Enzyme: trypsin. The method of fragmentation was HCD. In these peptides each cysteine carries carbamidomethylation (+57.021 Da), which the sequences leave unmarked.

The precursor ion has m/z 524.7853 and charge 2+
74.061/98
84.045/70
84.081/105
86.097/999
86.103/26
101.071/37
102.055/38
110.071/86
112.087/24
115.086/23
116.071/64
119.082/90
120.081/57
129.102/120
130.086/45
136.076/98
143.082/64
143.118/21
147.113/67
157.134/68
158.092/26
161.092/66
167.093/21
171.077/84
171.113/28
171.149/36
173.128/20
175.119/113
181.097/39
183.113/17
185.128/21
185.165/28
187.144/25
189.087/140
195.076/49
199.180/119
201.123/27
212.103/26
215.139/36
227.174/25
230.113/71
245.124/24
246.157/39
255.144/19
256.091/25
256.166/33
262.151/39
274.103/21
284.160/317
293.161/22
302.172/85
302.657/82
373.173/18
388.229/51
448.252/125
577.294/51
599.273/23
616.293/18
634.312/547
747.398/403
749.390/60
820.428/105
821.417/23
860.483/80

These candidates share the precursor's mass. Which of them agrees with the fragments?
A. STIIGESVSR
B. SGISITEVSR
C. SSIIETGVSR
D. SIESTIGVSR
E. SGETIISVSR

Selected: A, STIIGESVSR. b and y ions with a match: 9 for A, 2 for B, 2 for C, 3 for D and 4 for E.

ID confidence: high
Marked peaks: imm T = 74.061, imm E-H2O = 84.045, imm L/I = 86.097, imm E = 102.055, imm R-NH3 = 112.087, int IG-CO = 143.118, y1-NH3 = 158.092, a2 = 161.092, b2-H2O = 171.077, int IG = 171.113, y1 = 175.119, int TI-CO = 187.144, b2 = 189.087, int II-CO = 199.180, int TI = 215.139, int II = 227.174, y2-NH3 = 245.124, int GES-H2O = 256.091, y2 = 262.151, int GES = 274.103, b3-H2O = 284.160, b3 = 302.172, int GESV = 373.173, y4 = 448.252, y5 = 577.294, y6 = 634.312, y7 = 747.398, y8 = 860.483